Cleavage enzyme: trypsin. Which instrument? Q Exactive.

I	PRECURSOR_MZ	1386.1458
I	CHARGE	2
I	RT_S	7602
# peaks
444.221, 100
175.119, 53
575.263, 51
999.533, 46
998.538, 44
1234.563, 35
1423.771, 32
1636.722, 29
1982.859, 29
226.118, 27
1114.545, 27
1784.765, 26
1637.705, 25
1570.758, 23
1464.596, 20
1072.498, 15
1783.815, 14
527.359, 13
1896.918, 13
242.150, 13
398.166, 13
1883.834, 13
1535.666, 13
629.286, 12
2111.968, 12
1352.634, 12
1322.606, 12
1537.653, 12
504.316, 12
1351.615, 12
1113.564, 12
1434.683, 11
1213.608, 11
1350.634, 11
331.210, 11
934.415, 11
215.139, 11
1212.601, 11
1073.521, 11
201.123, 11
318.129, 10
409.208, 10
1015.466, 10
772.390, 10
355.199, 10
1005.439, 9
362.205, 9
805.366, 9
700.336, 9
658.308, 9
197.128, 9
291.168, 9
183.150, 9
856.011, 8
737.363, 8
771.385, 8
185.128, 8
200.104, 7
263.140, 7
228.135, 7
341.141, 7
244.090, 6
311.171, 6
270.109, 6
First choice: no reliable match
Measured neutral mass: 2770.277 Da